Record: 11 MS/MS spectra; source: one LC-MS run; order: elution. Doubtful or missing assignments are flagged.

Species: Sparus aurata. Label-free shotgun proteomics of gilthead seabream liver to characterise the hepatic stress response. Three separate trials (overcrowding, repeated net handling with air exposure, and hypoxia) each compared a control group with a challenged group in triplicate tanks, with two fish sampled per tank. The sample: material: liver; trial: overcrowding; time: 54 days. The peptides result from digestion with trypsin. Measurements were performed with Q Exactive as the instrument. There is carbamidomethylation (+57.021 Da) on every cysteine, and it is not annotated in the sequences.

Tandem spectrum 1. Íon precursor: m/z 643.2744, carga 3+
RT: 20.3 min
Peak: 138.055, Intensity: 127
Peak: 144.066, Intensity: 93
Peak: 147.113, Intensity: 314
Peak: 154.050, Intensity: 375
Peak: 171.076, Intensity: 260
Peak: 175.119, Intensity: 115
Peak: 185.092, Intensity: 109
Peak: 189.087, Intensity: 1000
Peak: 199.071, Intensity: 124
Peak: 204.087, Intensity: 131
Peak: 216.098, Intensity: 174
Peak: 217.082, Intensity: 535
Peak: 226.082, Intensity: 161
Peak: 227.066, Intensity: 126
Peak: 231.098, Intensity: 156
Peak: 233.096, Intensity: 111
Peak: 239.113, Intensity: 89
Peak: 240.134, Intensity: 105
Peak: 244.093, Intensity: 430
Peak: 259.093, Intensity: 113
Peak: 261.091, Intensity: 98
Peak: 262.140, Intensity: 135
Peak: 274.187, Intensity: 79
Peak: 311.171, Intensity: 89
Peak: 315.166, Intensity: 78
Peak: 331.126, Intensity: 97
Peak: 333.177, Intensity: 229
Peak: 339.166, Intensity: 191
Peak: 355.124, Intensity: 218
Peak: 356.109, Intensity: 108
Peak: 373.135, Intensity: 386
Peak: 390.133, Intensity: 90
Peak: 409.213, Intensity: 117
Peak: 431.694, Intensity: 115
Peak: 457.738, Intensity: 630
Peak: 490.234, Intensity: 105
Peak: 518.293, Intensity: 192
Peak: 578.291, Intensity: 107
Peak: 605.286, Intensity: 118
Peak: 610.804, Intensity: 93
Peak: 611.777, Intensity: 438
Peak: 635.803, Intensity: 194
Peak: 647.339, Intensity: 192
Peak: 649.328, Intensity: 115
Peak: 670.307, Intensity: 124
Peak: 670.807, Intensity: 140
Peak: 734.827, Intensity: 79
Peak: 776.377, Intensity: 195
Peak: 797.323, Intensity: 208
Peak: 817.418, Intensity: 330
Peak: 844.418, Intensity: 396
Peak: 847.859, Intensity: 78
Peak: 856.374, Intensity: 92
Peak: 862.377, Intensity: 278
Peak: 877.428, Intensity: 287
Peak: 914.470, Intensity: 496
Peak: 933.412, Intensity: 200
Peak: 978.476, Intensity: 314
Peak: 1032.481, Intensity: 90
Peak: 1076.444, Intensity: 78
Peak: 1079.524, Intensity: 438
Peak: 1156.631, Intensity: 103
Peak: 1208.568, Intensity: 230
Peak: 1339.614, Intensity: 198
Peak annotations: [(147.11, "y1 +K"), (333.18, "y3 +GE"), (518.29, "y5 +GK"), (647.34, "y6 +E"), (776.38, "y7 +E"), (877.43, "y8 +T"), (978.48, "y9 +T"), (1079.52, "y10 +T"), (1208.57, "y11 +E"), (1339.61, "y12 +M"), (670.31, "y12^2+"), (734.83, "y13^2+ +E"), (856.37, "y15^2+ +NE"), (217.08, "b2 +SE"), (331.13, "b3 +N"), (315.17, "y3-H2O"), (847.86, "y15-NH3^2+"), (199.07, "b2-H2O"), (189.09, "a2"), (355.12, "int. ENE-H2O"), (373.14, "int. ENE"), (390.13, "int. EEM"), (670.81, "y12^2+ M+1")]
Assignment: SENEEMETTTEEGKGEK, confident, 99%
Formula: C75H122N20O37S | Monoisotopic mass: 1926.8000 Da | Explained intensity: 43%

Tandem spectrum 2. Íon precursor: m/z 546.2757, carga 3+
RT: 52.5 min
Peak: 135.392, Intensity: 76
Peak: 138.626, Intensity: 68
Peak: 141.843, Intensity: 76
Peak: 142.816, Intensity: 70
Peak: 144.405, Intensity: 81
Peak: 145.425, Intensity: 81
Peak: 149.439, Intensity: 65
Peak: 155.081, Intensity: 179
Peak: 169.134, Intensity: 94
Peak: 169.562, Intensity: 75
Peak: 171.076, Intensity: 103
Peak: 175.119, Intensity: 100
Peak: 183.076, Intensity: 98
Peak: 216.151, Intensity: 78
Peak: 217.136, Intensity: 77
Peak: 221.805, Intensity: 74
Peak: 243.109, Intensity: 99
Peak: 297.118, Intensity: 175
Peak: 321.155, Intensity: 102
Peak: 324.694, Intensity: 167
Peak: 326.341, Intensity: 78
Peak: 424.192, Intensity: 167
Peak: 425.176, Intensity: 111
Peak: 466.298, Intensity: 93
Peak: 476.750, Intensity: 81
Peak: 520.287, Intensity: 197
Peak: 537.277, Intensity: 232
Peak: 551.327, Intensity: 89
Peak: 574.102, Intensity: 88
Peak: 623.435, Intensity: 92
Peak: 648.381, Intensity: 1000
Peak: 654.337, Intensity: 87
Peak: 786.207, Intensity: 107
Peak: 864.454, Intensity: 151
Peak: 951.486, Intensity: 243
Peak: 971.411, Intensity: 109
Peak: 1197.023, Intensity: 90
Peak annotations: [(551.33, "y4"), (648.38, "y5 +P"), (324.69, "y5^2+"), (864.45, "y7 +TD"), (951.49, "y8 +S"), (183.08, "b2-NH3"), (297.12, "b3-NH3"), (424.19, "b4-H2O"), (425.18, "b4-NH3"), (537.28, "b5-H2O"), (243.11, "int. NQ")]
Assignment: QANQLMSTDPTRFK, probable, 90%
Formula: C69H113N21O23S | Monoisotopic mass: 1635.8039 Da | Explained intensity: 51%

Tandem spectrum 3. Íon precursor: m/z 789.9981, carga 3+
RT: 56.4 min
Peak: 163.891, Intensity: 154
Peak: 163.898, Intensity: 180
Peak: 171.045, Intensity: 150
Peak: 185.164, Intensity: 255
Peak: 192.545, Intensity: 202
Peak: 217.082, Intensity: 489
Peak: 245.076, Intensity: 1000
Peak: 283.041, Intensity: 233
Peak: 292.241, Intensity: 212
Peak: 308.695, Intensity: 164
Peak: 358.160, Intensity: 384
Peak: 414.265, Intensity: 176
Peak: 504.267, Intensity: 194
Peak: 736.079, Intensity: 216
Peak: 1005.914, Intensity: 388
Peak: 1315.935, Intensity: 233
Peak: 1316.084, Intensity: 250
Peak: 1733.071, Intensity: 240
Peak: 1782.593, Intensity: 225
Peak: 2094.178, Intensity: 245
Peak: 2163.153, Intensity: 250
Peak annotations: [(504.27, "y4"), (1005.91, "y17^2+"), (245.08, "b2 +DE"), (358.16, "b3 +I"), (217.08, "a2")]
Assignment: DEIVDEEDDDESTRTDKDEL, unlikely, 30%; DEIVDEEDDDESTRTDKDEI, unlikely, 30%
The sequence fits with Ile and with Leu.

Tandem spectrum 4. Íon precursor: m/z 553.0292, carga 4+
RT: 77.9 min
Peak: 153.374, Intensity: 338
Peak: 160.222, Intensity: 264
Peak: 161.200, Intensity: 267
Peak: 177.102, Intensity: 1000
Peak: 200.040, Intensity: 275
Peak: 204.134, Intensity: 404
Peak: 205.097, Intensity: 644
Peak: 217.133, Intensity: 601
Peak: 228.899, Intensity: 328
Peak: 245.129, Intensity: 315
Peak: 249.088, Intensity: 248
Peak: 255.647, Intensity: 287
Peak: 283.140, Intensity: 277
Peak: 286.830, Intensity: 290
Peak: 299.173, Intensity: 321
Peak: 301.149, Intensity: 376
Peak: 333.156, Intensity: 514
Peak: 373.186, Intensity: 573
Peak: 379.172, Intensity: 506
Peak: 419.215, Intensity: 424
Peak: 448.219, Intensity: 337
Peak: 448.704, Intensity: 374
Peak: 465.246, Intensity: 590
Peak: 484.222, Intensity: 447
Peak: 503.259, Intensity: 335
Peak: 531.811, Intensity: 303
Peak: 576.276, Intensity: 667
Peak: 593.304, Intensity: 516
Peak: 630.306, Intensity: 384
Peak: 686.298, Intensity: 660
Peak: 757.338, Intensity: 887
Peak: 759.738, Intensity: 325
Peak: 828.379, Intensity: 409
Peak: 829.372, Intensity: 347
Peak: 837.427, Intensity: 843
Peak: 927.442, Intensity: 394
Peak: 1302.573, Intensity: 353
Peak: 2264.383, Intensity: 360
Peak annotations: [(204.13, "y2 +GK"), (465.25, "y4 +FN"), (593.30, "y5 +Q"), (837.43, "y7 +PF"), (419.22, "y7^2+"), (205.10, "b2 +GF"), (333.16, "b3 +Q"), (503.26, "b5 +VA"), (630.31, "b12^2+"), (301.15, "y3-NH3"), (448.22, "y4-NH3"), (576.28, "y5-NH3"), (177.10, "a2"), (217.13, "int. PF-CO"), (245.13, "int. PF"), (299.17, "int. QVA"), (373.19, "int. PFQ"), (686.30, "int. PEHHNA")]
Assignment: GFQVAPEHHNAAIPFQFNGK, probable, 90%
Formula: C102H145N29O27 | Monoisotopic mass: 2208.0865 Da | Explained intensity: 57%

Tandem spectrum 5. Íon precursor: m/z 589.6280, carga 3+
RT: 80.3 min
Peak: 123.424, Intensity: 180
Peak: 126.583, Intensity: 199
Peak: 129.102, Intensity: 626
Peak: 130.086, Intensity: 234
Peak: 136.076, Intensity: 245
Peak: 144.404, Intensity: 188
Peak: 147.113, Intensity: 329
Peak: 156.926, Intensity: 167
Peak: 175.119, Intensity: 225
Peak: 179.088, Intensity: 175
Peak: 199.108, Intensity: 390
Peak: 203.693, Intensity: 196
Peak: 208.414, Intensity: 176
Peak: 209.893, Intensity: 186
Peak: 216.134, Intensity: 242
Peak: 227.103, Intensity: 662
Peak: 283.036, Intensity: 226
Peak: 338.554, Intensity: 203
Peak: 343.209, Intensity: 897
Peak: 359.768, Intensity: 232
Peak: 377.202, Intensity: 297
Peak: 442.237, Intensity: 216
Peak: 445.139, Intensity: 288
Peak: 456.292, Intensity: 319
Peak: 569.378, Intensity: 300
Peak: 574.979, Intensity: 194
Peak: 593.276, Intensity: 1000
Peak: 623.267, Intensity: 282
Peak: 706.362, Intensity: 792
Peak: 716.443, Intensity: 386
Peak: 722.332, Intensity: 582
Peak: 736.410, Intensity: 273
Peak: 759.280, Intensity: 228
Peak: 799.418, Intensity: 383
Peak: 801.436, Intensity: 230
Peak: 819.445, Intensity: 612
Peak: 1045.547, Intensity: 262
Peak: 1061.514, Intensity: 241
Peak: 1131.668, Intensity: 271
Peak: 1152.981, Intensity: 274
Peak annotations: [(147.11, "y1 +K"), (377.20, "y3 +TE"), (593.28, "y5 +SE"), (706.36, "y6 +L"), (819.45, "y7 +L"), (1045.55, "y9 +PE"), (216.13, "b2 +SK"), (623.27, "b5 +YDE"), (722.33, "b6 +V"), (1061.51, "b9 +PEL"), (129.10, "y1-H2O"), (130.09, "y1-NH3"), (801.44, "y7-H2O"), (199.11, "b2-NH3"), (227.10, "int. PE"), (136.08, "Y immonium")]
Assignment: SKYDEVPELLSETEK, confident, 99%
Formula: C77H123N17O30 | Monoisotopic mass: 1765.8622 Da | Explained intensity: 52%

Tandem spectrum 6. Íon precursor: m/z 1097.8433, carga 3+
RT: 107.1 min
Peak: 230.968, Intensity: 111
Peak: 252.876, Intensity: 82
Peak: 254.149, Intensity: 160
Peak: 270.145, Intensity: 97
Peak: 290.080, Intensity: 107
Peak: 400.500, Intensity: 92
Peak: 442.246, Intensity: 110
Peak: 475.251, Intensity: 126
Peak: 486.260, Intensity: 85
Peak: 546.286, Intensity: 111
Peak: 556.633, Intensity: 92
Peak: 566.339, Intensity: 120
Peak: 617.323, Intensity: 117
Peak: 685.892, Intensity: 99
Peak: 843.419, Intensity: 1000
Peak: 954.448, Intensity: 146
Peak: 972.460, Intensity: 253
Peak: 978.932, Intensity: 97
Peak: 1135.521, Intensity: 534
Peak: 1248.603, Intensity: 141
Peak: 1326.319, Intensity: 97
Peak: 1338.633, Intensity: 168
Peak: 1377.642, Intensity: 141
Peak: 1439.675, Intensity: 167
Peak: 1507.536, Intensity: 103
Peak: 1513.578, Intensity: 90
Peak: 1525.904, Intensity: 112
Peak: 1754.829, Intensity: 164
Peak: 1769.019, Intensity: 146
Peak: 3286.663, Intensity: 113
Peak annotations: [(475.25, "y4"), (546.29, "y5 +A"), (617.32, "y6 +A"), (843.42, "y8 +PE"), (972.46, "y9 +E"), (1135.52, "y10 +Y"), (1248.60, "y11 +I"), (1377.64, "y12 +E"), (1338.63, "b12"), (1439.68, "b13 +T"), (1754.83, "b16 +SVE"), (954.45, "y9-H2O"), (254.15, "b3-H2O"), (290.08, "int. EC")]
Assignment: ASLFYSPTRDAETSVECEIYEPEAAEAQK, probable, 90%
Formula: C142H215N35O53S | Monoisotopic mass: 3290.4925 Da | Explained intensity: 67%

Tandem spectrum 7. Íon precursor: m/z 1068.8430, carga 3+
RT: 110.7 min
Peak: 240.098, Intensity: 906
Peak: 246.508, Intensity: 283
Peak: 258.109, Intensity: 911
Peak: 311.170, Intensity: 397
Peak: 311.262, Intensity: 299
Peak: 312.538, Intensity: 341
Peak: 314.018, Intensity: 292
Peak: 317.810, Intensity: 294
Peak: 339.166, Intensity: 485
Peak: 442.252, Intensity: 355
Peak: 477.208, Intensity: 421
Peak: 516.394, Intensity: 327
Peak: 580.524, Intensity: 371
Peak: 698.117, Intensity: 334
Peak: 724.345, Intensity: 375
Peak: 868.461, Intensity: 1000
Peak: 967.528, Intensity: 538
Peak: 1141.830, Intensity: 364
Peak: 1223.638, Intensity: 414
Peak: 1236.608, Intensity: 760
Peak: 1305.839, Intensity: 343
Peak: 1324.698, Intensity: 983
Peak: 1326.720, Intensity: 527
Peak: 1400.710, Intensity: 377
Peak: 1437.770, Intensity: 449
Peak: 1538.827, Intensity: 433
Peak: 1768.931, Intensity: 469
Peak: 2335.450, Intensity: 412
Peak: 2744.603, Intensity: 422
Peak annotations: [(868.46, "y7"), (967.53, "y8 +V"), (1223.64, "y10 +QQ"), (1324.70, "y11 +T"), (1437.77, "y12 +I"), (1538.83, "y13 +T"), (1236.61, "y21^2+"), (258.11, "b2 +EQ"), (240.10, "b2-H2O"), (339.17, "b3-H2O")]
Assignment: EQVSSMASQTEQMQTTITQQVSQIQQHK, probable, 90%
Formula: C130H218N40O50S2 | Monoisotopic mass: 3203.5187 Da | Explained intensity: 50%

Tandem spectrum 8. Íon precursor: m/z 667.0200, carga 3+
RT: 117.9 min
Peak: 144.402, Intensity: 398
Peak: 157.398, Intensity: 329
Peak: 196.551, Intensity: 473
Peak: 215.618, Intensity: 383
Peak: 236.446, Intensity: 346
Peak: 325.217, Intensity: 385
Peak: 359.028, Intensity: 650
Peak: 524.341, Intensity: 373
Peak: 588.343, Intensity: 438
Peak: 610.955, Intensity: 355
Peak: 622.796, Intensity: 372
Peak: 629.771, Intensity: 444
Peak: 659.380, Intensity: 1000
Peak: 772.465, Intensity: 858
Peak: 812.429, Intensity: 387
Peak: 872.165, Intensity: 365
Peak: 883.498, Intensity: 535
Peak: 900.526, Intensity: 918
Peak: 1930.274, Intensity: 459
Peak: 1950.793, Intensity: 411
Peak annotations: [(588.34, "y5"), (659.38, "y6 +A"), (772.47, "y7 +L"), (900.53, "y8 +Q"), (883.50, "y8-NH3")]
Assignment: DPSSKDDQLIQLAISNVR, possible, 60%

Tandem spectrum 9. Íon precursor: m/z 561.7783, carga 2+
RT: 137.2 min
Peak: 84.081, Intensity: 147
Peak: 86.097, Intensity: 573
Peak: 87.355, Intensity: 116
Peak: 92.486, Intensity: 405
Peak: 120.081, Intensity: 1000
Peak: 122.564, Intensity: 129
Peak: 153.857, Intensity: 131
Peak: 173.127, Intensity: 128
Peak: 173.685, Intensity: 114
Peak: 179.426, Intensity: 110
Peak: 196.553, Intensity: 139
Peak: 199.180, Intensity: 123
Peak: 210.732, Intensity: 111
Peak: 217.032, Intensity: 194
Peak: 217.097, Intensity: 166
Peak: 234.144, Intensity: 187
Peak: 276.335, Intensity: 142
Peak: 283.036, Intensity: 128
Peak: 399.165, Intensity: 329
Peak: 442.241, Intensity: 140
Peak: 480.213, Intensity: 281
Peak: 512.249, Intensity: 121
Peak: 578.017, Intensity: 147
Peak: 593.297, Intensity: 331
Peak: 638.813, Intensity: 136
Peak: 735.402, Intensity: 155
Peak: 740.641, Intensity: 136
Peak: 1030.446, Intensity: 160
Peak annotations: [(234.14, "y2 +SK"), (480.21, "y4 +DM"), (593.30, "y5 +I"), (399.17, "b4-H2O"), (512.25, "b5-H2O"), (84.08, "K-NH3 immonium"), (86.10, "L/I immonium"), (120.08, "F immonium")]
Assignment: [Gln->pyro-Glu]-QAFSLIDMSK, probable, 90%
Formula: C50H79N11O16S | Monoisotopic mass: 1121.5427 Da | Explained intensity: 50%

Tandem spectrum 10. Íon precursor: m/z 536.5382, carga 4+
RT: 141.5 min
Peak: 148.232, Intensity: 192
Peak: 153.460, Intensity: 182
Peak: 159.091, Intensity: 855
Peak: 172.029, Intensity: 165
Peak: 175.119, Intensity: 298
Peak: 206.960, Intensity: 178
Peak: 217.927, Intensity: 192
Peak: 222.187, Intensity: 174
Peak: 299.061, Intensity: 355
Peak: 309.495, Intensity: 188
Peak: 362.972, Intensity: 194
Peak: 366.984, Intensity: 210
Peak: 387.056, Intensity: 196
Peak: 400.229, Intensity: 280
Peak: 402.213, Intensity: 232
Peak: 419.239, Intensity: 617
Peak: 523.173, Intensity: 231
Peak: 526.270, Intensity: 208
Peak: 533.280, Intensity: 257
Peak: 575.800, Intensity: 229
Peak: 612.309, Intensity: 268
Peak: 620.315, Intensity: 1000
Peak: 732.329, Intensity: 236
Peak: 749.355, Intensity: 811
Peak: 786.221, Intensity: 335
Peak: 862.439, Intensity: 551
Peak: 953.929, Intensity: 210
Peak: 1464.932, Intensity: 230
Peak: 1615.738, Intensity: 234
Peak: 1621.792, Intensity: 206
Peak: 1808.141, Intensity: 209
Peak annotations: [(175.12, "y1 +R"), (419.24, "y3 +PF"), (533.28, "y4 +N"), (620.32, "y5 +S"), (749.36, "y6 +E"), (862.44, "y7 +L"), (400.23, "b3 +RKD"), (612.31, "b5 +PD"), (402.21, "y3-NH3"), (732.33, "y6-NH3"), (526.27, "b9-H2O^2+"), (575.80, "b10-H2O^2+"), (159.09, "W immonium")]
Assignment: RKDPDLWASVLLESNPFR, probable, 90%
Formula: C97H151N27O28 | Monoisotopic mass: 2142.1222 Da | Explained intensity: 60%

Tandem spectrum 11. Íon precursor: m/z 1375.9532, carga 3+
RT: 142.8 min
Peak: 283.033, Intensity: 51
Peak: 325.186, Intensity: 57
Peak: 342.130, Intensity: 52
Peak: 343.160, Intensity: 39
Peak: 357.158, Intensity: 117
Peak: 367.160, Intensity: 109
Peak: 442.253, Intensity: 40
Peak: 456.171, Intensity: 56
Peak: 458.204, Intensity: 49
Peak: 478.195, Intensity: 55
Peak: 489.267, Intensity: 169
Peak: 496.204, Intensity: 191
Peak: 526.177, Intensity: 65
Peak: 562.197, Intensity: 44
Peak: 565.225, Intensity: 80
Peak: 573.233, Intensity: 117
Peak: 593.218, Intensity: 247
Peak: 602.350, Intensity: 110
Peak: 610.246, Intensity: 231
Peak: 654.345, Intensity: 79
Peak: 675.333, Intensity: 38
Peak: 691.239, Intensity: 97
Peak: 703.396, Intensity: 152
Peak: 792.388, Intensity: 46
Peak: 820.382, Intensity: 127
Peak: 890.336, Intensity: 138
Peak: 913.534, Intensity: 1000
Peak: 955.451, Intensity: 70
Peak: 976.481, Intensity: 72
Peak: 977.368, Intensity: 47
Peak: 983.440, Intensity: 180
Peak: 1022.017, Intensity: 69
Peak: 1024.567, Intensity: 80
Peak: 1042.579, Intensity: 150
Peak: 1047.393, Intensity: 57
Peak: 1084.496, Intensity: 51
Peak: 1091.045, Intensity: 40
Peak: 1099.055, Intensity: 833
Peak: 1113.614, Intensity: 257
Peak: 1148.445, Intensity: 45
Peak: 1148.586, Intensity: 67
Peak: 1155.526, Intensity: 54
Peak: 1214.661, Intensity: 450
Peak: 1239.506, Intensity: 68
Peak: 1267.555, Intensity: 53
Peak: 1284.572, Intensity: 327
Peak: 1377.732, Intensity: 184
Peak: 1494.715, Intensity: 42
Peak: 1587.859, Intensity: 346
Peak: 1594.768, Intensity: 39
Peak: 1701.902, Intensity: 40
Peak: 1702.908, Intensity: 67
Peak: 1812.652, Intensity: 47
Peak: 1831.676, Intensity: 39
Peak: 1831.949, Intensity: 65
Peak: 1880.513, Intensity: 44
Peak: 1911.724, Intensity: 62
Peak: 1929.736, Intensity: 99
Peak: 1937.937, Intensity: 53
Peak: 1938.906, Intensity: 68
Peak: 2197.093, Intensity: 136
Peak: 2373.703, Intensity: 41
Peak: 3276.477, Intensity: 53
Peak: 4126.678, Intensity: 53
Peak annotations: [(489.27, "y4"), (602.35, "y5 +L"), (703.40, "y6 +T"), (913.53, "y8 +PL"), (1042.58, "y9 +E"), (1113.61, "y10 +A"), (1214.66, "y11 +T"), (1377.73, "y12 +Y"), (1587.86, "y14 +PL"), (1701.90, "y15 +N"), (1022.02, "y18^2+ +PDE"), (2197.09, "y20 +PG"), (1099.06, "y20^2+"), (1148.59, "y21^2+ +V"), (562.20, "b5"), (691.24, "b6 +E"), (1047.39, "b9 +PMQ"), (1148.45, "b10 +T"), (1929.74, "b17"), (1024.57, "y9-H2O"), (1812.65, "b16-H2O"), (1911.72, "b17-H2O"), (325.19, "int. NPL"), (342.13, "int. PDE"), (343.16, "int. LND"), (357.16, "int. PMQ"), (367.16, "int. PGPD"), (456.17, "int. PDEN"), (458.20, "int. PMQT"), (496.20, "int. PGPDE"), (573.23, "int. PMQTD"), (610.25, "int. PGPDEN"), (654.35, "int. PLTLND"), (675.33, "int. PLYTAE"), (1702.91, "y15 M+1")]
Assignment: ESSEEEPMQTDMGESYVPGPDENPLYTAEPLTLNDLK, probable, 90%
Formula: C176H269N41O69S2 | Monoisotopic mass: 4124.8242 Da | Explained intensity: 71%